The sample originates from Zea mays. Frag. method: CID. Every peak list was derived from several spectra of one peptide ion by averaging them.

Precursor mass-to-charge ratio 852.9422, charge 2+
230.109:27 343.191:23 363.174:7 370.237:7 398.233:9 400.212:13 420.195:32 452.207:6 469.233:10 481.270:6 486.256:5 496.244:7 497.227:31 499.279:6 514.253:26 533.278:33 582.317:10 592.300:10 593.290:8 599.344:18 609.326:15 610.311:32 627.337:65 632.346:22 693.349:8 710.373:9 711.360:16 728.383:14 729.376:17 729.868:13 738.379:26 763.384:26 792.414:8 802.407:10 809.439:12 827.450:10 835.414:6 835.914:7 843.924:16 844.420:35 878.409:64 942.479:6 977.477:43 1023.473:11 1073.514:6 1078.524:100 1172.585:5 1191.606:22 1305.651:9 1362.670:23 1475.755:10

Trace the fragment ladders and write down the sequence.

The precursor m/z of 852.9422 at charge 2+ translates to a neutral mass of 1703.870 Da.

The y ions, taken from the C-terminus, build up from water plus a proton (19.018):
y? 363.174: +344.156 = a gap, left open
y? 420.195: +57.021 = G
y? 533.278: +113.083 = L/I
y? 632.346: +99.068 = V
y? 763.384: +131.038 = M
y? 878.409: +115.025 = D
y? 977.477: +99.068 = V
y? 1078.524: +101.047 = T
y? 1191.606: +113.082 = L/I
y? 1305.651: +114.045 = N
y? 1362.670: +57.019 = G
y? 1475.755: +113.085 = L/I
Gap between the last y ion and the whole peptide (MH+): 229.12 = possibly Q + T

Beginning at a proton (1.007), read the b ions from the N-terminus:
b2 230.109: +229.102 = possibly Q + T
b3 343.191: +113.082 = L/I
b4 400.212: +57.021 = G
b5 514.253: +114.041 = N
b6 627.337: +113.084 = L/I
b7 728.383: +101.046 = T
b8 827.450: +99.067 = V
b9 942.479: +115.029 = D
b10 1073.514: +131.035 = M
b11 1172.585: +99.071 = V

That gives [229.102 Da]LGNLTVDMVLG[344.156 Da]; these steps do not settle the rest. L = Leu or Ile.

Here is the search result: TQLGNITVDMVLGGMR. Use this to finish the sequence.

The gap of 229.102 is TQ, calculated 229.106.
The gap of 344.156 is GMR, calculated 344.163.
Whole peptide: calculated 1703.870 Da, measured 1703.870.

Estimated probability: 99%
Peak assignments: 363.17 y3, 420.20 y4, 533.28 y5, 632.35 y6, 763.38 y7, 878.41 y8, 977.48 y9, 1078.52 y10, 1191.61 y11, 1305.65 y12, 1362.67 y13, 1475.76 y14, 738.38 y14 2+, 802.41 y15 2+, 230.11 b2, 343.19 b3, 400.21 b4, 514.25 b5, 627.34 b6, 728.38 b7, 827.45 b8, 942.48 b9, 1073.51 b10, 1172.59 b11, 729.38 y14-H2O 2+, 729.87 y14-NH3 2+, 496.24 b5-H2O, 497.23 b5-NH3, 609.33 b6-H2O, 610.31 b6-NH3, 710.37 b7-H2O, 711.36 b7-NH3, 809.44 b8-H2O, 486.26 a5, 599.34 a6, 843.92 p-H2O 2+, 844.42 p-NH3 2+, 398.23 int(LGNI)